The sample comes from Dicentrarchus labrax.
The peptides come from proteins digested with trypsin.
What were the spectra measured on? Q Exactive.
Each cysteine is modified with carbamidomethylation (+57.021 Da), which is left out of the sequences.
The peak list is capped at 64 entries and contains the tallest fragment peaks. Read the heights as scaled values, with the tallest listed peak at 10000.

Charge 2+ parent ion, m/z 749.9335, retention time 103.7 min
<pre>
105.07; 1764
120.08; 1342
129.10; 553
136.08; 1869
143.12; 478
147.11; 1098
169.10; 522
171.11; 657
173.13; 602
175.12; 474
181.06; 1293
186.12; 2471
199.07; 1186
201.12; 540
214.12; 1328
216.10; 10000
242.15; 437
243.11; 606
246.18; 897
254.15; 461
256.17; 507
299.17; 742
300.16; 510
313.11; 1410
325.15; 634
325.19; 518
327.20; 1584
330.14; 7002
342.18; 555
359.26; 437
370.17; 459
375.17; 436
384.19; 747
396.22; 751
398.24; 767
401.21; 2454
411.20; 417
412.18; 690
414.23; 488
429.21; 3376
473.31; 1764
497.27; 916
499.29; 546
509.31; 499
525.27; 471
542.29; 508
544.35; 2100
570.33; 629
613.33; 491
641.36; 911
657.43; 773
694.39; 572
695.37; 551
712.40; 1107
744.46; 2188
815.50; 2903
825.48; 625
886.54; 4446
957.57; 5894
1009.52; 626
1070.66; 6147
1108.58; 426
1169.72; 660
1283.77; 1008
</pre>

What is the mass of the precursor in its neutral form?
1497.852 Da; that is (m/z − 1.00728) times 2.

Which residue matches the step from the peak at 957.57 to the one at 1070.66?
Taking the difference yields 113.09, in agreement with leucine or isoleucine (L/I), residue mass 113.08.

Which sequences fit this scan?
* SQNVLAAASIANIVK (very high)

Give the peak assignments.
216.10 is b2, 330.14 is b3, 1070.66 is y11, 957.57 is y10, 886.54 is y9, 429.21 is b4, 815.50 is y8, 186.12 is internal NV-CO, 401.21 is a4, 744.46 is y7, 544.35 is y5, 473.31 is y4, 327.20 is internal NVL, 313.11 is b3-NH3, 214.12 is internal NV, 199.07 is b2-NH3, 147.11 is y1, 1283.77 is y13, 246.18 is y2, 657.43 is y6, 398.24 is internal NVLA, 299.17 is internal IAN, 412.18 is b4-NH3, 1169.72 is y12, 243.11 is internal QN, 173.13 is internal SI-CO, 342.18 is internal QNV, 129.10 is y1-H2O, 201.12 is internal SI, 542.29 is b5, 256.17 is internal LAA, 613.33 is b6, 525.27 is b5-NH3, 359.26 is y3, 411.20 is b4-H2O

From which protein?
T-complex protein 1 subunit alpha (tcp1, A0A8P4G7X0), residues 22 to 36.

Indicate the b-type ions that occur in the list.
b2, b3, b4, b5 and b6.